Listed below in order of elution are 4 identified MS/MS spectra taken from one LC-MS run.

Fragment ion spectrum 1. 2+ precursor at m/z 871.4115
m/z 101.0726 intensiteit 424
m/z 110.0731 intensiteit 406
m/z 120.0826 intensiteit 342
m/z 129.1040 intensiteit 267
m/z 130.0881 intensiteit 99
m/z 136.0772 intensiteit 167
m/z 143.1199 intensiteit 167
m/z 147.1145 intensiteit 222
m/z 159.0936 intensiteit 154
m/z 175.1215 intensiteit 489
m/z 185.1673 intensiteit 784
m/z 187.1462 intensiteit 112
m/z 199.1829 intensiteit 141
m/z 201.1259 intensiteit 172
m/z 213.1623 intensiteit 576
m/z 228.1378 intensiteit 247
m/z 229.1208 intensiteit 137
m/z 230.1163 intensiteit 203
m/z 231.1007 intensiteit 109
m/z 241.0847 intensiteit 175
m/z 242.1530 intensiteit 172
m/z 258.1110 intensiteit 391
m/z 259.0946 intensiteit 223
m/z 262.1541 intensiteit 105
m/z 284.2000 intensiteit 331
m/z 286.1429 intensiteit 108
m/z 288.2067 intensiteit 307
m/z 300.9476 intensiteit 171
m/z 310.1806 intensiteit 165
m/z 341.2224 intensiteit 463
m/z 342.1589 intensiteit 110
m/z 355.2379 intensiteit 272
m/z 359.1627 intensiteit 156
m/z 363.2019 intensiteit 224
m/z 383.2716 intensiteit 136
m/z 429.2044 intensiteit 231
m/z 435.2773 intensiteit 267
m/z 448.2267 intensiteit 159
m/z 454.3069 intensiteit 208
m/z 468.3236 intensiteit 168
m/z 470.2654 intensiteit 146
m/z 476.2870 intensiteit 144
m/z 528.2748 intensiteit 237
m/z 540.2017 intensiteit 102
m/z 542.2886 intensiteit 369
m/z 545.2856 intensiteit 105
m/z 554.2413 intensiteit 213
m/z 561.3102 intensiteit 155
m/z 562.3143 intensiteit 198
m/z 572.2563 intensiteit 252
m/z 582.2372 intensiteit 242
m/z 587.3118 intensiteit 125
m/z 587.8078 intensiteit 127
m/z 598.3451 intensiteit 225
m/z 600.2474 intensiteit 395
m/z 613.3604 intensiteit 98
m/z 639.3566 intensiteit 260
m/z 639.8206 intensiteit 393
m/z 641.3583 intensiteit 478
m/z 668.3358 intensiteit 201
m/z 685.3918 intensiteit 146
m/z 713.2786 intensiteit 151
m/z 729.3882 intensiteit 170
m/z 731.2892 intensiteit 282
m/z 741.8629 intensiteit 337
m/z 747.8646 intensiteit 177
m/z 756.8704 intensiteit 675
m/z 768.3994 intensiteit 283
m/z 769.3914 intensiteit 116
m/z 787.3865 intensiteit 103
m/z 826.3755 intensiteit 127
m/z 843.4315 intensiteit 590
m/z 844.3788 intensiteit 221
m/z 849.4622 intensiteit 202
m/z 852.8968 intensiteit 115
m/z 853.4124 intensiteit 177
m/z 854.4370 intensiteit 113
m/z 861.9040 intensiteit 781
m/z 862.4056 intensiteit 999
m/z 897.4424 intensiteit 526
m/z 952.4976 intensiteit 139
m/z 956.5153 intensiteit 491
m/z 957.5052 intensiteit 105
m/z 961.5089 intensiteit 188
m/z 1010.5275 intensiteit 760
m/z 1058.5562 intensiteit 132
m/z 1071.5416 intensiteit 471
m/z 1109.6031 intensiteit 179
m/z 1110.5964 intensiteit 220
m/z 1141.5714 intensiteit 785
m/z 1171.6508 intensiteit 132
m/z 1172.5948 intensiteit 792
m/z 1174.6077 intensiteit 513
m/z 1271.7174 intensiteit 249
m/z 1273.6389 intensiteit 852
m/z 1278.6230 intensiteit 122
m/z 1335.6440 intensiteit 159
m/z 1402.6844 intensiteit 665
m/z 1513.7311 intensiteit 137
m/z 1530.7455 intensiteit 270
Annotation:
y1 175.1215
y2 262.1541
y3 363.2019
y4 476.2870
y5 639.3566
y6 768.3994
y7 897.4424
y8 1010.5275
y9 1141.5714
y10 1278.6230
y10++ 639.8206
y11 1335.6440
y11++ 668.3358
y12++ 741.8629
b2 259.0946
b5 600.2474
b6 731.2892
b7 844.3788
b2-H2O 241.0847
b5-H2O 582.2372
b6-H2O 713.2786
b7-H2O 826.3755
a2 231.1007
a5 572.2563
precursor-H2O++ 861.9040
precursor-NH3++ 862.4056
internal FGH 342.1589
immonium H 110.0731
immonium F 120.0826
immonium Y 136.0772
Likeliest peptide: EEFGHMIEEYITSR isolated at M+1 (secure, 99%)
Bond coverage: 12 of 13

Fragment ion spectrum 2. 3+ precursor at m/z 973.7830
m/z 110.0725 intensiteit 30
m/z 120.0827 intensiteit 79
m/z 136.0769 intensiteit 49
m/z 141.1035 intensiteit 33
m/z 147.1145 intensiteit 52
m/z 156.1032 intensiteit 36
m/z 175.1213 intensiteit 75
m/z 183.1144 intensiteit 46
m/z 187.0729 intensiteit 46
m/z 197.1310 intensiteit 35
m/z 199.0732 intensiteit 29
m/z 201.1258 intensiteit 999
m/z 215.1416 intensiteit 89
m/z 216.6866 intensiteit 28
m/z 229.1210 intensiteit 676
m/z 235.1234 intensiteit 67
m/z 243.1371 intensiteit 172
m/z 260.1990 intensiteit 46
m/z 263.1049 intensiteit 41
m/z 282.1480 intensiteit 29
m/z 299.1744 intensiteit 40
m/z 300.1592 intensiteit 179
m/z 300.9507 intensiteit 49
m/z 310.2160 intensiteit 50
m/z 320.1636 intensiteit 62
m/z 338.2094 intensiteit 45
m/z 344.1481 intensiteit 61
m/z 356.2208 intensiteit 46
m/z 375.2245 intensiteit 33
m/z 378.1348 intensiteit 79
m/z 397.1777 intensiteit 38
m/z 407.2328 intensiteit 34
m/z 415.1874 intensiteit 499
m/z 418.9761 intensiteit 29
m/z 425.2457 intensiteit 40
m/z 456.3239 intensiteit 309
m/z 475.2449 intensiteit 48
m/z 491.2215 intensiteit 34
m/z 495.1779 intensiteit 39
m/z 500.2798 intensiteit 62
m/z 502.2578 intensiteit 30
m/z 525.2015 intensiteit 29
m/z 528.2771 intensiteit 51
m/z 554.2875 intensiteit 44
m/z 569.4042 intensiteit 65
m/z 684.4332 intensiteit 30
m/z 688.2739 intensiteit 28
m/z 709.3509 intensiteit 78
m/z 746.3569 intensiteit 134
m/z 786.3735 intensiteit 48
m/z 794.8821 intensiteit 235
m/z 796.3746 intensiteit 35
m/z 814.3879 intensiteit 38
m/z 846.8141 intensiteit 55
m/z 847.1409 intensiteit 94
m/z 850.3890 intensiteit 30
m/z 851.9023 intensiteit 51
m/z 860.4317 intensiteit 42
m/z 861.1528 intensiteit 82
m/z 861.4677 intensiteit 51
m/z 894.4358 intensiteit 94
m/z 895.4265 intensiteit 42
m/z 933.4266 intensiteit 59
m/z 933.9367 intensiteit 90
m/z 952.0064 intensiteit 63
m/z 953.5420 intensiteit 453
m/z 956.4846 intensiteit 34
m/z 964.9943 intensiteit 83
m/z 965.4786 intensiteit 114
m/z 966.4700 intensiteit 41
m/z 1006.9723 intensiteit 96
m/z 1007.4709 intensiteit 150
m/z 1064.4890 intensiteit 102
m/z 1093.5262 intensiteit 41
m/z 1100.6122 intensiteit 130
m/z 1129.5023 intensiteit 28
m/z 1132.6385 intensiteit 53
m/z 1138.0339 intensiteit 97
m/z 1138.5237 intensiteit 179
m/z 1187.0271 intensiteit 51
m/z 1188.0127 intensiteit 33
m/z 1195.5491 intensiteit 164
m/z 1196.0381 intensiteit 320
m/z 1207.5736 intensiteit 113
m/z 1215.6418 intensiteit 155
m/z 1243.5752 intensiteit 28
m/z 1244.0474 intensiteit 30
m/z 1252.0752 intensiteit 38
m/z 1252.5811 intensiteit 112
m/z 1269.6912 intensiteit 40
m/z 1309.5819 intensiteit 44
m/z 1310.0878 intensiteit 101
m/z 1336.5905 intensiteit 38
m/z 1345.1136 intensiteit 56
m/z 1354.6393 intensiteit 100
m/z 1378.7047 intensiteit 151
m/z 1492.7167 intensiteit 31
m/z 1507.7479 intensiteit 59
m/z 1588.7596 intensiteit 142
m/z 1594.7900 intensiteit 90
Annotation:
y1 175.1213
y3 475.2449
y5 709.3509
y7 894.4358
y8 965.4786
y9 1093.5262
y10 1207.5736
y11 1354.6393
y12++ 746.3569
y13 1588.7596
y13++ 794.8821
y14++ 851.9023
y15++ 933.4266
y16++ 1006.9723
y17++ 1064.4890
y18++ 1138.0339
y19++ 1195.5491
y20++ 1252.0752
y21++ 1309.5819
y22++ 1345.1136
b2 229.1210
b3 300.1592
b4 415.1874
b5 528.2771
y13-NH3++ 786.3735
y18-NH3++ 1129.5023
y19-NH3++ 1187.0271
y20-NH3++ 1243.5752
y22-NH3++ 1336.5905
b3-H2O 282.1480
b4-H2O 397.1777
a2 201.1258
a5 500.2798
internal AD 187.0729
internal PH 235.1234
internal DF 263.1049
internal DID 344.1481
internal DFD 378.1348
internal DIDF 491.2215
internal DFDF 525.2015
immonium H 110.0725
immonium F 120.0827
immonium Y 136.0769
y15++ isotope 933.9367
y16++ isotope 1007.4709
y20++ isotope 1252.5811
y21++ isotope 1310.0878
Likeliest peptide: DIADIDFDFYNPHFNQAGQSFNWR isolated at M+2 (secure, 99%)
Bond coverage: 19 of 23

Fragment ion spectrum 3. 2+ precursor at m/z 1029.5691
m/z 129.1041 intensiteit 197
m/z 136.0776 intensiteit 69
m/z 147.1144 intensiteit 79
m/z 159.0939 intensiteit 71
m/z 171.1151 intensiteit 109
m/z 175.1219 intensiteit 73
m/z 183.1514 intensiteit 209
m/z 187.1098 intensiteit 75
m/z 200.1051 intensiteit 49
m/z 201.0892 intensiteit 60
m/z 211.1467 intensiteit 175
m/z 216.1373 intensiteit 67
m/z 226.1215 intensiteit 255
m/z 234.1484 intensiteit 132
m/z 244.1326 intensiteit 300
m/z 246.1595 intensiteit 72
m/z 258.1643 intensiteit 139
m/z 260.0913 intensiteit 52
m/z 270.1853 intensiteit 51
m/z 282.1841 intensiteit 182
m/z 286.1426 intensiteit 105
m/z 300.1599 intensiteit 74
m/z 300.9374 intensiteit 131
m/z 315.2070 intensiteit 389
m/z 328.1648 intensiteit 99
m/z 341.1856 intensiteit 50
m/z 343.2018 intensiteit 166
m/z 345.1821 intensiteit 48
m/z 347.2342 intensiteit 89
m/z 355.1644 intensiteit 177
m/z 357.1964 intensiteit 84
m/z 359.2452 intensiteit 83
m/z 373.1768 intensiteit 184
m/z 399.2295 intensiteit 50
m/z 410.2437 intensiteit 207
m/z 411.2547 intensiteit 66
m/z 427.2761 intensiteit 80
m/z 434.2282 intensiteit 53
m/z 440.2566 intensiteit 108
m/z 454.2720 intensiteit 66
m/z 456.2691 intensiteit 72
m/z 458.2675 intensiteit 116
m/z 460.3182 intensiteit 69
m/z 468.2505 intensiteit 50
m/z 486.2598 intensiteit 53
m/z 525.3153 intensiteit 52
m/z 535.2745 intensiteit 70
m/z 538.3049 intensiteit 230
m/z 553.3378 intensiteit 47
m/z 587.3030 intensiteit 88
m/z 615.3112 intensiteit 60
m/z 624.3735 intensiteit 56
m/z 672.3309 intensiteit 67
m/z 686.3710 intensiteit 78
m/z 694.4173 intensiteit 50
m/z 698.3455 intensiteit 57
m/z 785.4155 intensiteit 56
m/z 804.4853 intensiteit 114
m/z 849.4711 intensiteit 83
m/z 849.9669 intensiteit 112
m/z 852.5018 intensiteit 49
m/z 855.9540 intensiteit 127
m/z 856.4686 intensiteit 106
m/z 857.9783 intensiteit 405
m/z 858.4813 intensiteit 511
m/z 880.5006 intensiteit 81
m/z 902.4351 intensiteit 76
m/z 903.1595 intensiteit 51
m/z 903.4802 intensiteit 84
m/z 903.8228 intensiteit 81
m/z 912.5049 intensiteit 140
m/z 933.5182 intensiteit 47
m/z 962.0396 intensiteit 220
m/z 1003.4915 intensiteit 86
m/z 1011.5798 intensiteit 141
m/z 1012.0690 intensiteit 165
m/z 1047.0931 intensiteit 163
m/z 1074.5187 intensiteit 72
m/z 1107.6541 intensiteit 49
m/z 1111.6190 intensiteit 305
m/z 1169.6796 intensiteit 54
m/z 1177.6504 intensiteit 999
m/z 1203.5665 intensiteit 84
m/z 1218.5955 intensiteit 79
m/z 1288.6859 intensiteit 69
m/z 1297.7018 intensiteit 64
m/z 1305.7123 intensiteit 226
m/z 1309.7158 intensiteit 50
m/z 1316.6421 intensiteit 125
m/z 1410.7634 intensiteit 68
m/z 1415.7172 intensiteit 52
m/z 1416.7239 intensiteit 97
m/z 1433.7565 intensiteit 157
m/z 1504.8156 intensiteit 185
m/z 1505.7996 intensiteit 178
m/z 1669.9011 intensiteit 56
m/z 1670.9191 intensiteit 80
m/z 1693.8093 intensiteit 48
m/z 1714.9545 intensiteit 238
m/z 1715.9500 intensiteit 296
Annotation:
y1 175.1219
y2 246.1595
y3 359.2452
y7 804.4853
y8 933.5182
y10 1177.6504
y11 1305.7123
y12 1433.7565
y13 1504.8156
y15 1714.9545
y15++ 857.9783
b2 187.1098
b3 244.1326
b4 343.2018
b5 440.2566
b6 553.3378
b7 624.3735
b9 880.5006
y11-NH3 1288.6859
y15-NH3++ 849.4711
b3-H2O 226.1215
a3 216.1373
a4 315.2070
a9 852.5018
internal PIA 282.1841
internal AQQ 328.1648
internal SGVP 341.1856
internal PIAQ 410.2437
internal PIAQQ 538.3049
y15-NH3++ isotope 849.9669
y15++ isotope 858.4813
y15 isotope 1715.9500
Likeliest peptide: VSGVPIAQQPFEAFNLLAR isolated at M+1 (probable, 90%)
Bond coverage: 13 of 18

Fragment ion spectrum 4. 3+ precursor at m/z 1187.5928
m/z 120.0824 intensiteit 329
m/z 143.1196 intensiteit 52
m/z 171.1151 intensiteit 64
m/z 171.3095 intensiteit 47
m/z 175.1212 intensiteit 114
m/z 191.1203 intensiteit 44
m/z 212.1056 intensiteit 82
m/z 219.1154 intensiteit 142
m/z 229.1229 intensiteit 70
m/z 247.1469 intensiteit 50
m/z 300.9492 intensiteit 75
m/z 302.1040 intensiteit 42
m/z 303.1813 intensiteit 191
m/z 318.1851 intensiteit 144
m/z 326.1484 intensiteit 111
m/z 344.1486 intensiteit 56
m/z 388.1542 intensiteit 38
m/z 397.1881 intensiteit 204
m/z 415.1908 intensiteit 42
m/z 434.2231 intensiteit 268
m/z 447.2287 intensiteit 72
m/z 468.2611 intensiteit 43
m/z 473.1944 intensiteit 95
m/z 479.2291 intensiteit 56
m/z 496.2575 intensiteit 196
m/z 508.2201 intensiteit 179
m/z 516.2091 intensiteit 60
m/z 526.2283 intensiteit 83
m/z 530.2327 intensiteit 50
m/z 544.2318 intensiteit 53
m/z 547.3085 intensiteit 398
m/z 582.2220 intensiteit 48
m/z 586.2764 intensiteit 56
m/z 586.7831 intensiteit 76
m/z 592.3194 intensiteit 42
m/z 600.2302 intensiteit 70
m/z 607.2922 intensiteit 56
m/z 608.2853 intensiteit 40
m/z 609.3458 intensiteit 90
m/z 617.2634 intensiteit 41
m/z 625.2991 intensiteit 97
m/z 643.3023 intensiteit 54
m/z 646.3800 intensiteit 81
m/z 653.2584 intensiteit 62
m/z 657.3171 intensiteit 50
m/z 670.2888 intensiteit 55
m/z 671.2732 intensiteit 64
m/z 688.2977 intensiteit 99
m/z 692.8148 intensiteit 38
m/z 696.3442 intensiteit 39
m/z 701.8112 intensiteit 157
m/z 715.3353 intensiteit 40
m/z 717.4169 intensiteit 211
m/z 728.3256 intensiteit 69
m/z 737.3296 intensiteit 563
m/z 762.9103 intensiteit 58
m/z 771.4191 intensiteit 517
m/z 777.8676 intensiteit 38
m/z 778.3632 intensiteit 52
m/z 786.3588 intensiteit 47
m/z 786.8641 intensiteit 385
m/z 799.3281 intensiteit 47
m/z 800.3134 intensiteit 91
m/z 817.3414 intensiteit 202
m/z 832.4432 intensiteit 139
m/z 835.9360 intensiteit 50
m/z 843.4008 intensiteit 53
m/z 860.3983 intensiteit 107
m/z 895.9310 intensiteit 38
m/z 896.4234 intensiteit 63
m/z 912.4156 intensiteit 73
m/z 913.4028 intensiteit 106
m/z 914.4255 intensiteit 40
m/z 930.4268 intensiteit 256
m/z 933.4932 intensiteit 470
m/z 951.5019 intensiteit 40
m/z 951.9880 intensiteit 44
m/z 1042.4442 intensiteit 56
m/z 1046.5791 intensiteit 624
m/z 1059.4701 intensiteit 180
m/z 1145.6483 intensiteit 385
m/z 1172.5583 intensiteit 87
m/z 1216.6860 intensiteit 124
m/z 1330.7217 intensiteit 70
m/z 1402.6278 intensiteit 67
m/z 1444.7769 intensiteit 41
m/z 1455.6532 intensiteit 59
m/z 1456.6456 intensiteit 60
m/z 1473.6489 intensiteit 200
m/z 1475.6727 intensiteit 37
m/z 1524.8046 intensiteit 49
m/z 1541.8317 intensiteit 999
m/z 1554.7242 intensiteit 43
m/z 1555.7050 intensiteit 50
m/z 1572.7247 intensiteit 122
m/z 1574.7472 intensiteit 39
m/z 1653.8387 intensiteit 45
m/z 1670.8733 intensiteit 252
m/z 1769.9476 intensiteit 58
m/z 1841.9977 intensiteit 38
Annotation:
y1 175.1212
y2 303.1813
y3 434.2231
y4 547.3085
y5 646.3800
y6 717.4169
y7 832.4432
y8 933.4932
y9 1046.5791
y10 1145.6483
y11 1216.6860
y12 1330.7217
y13 1444.7769
y14 1541.8317
y14++ 771.4191
y15 1670.8733
y15++ 835.9360
y16 1769.9476
b4 388.1542
b5 516.2091
b6 617.2634
b7 688.2977
b8 817.3414
b9 930.4268
b10 1059.4701
b11 1172.5583
b14 1473.6489
b15 1572.7247
y14-NH3 1524.8046
y14-NH3++ 762.9103
y15-NH3 1653.8387
b6-NH3 600.2302
b7-H2O 670.2888
b7-NH3 671.2732
b8-H2O 799.3281
b8-NH3 800.3134
b9-H2O 912.4156
b9-NH3 913.4028
b10-NH3 1042.4442
b14-H2O 1455.6532
b15-NH3 1555.7050
internal AV-CO 143.1196
internal AV 171.1151
internal FA-CO 191.1203
internal PN 212.1056
internal FA 219.1154
internal LD 229.1229
internal VF 247.1469
internal DDA 302.1040
internal AVF 318.1851
internal PNN 326.1484
internal LDD 344.1486
internal PNNA 397.1881
internal FAVE 447.2287
internal ELDD 473.1944
internal PNNAV 496.2575
internal PNNAVI 609.3458
immonium F 120.0824
b14-H2O isotope 1456.6456
Likeliest peptide: QDGSQTAEIELDDAVFAVEPNNAVITDAVLMQR isolated at M+1 (secure, 99%)
Bond coverage: 26 of 32 | Protein's organism: Leuconostoc gelidum

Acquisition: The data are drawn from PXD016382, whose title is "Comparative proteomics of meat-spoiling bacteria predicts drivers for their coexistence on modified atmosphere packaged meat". Recorded for this sample: material: bacterial cells; medium: meat simulation medium; time: exponential growth phase. Digest: trypsin. Acquisition: HCD on Q Exactive HF-X.